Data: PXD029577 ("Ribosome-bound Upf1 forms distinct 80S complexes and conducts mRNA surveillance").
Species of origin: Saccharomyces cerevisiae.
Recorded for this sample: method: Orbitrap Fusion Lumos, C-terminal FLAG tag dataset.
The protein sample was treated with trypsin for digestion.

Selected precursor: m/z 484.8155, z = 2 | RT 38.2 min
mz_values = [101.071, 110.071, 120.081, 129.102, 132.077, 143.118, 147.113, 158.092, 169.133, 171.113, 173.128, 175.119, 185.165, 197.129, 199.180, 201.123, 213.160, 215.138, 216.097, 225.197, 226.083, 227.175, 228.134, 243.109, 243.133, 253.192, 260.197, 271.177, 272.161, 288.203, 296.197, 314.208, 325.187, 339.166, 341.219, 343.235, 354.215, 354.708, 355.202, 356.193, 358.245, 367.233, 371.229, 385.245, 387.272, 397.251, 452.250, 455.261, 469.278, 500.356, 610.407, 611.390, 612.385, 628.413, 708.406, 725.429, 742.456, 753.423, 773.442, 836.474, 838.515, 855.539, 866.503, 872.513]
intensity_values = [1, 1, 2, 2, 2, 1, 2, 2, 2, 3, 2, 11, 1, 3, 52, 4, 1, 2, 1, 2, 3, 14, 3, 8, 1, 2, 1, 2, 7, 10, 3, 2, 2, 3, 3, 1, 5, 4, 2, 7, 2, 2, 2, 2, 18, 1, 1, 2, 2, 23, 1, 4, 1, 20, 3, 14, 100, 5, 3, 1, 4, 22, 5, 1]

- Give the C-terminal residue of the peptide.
  It is arginine (R).

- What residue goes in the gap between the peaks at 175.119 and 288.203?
  The interval measures 113.084 and matches leucine or isoleucine (L/I), residue mass 113.084.

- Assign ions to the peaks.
  175.119 -> y1 | 288.203 -> y2 | 387.272 -> y3 | 500.356 -> y4 | 628.413 -> y5 | 742.456 -> y6 | 855.539 -> y7 | 227.175 -> b2 | 341.219 -> b3 | 469.278 -> b4 | 158.092 -> y1-NH3 | 271.177 -> y2-NH3 | 611.390 -> y5-NH3 | 725.429 -> y6-NH3 | 838.515 -> y7-NH3 | 452.250 -> b4-NH3 | 199.180 -> a2 | 185.165 -> internal-LV-CO | 213.160 -> internal-LV | 228.134 -> internal-LN | 243.109 -> internal-NQ | 356.193 -> internal-LNQ | 455.261 -> internal-NQLV | 101.071 -> immonium Q

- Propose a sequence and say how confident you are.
  LLNQLVLR - 99%